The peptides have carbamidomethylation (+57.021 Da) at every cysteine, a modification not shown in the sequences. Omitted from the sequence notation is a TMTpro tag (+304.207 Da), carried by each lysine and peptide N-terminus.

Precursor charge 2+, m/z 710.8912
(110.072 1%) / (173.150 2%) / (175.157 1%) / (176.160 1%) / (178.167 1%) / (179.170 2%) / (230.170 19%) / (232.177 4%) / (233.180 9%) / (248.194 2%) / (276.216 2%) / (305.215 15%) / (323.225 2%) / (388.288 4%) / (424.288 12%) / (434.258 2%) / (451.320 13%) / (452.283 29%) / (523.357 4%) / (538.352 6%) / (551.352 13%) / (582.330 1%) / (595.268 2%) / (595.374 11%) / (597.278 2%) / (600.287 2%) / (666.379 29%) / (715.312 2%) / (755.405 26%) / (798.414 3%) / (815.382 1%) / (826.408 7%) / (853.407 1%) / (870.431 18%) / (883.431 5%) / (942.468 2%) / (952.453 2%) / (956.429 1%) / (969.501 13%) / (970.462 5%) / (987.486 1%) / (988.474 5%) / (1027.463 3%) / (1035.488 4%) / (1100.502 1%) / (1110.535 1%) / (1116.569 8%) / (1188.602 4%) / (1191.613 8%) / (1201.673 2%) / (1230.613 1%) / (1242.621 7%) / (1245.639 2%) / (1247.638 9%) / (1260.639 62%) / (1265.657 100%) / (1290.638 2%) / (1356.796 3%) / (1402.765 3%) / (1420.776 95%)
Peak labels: precursor = 1420.776, b3 = 666.379, b1 = 452.283, y4 = 755.405, y5 = 870.431, tag ion = 305.215, b2 = 551.352, y6 = 969.501, y1 = 451.320, a1 = 424.288, y3 = 595.374, b4 = 826.408, y2 = 538.352, b6 = 970.462, b5 = 883.431, a2 = 523.357, a4 = 798.414, a6 = 942.468, b6-H2O = 952.453, y5-NH3 = 853.407
Sequence: FVDCGSK (confidence 0.99)
PTMs: only the fixed ones; Formula: C50[13C]14H103N11[15N]4O18S; Precursor error: +0.1 ppm; Explained intensity: 52%; Source protein: NPC intracellular cholesterol transporter 2 (NPC2, A0A9F2WFL5); Location: 28-34; Taxon: Python bivittatus; Neutral mass: 1419.768 Da; Stretches of unproven order: none

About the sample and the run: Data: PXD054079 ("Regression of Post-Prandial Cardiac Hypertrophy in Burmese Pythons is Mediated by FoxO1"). Organism(s): Python bivittatus. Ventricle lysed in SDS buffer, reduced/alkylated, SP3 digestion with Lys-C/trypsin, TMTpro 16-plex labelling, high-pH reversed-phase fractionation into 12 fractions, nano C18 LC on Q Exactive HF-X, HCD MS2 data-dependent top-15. Recorded for this sample: material: heart ventricle tissue; mixed: pooled feeding timepoints (TMT multiplex). Proteolysis: trypsin. The spectra were recorded on Q Exactive HF-X. These are deconvoluted peaks, so an ion of higher charge, the precursor included, can appear at its 1+ m/z.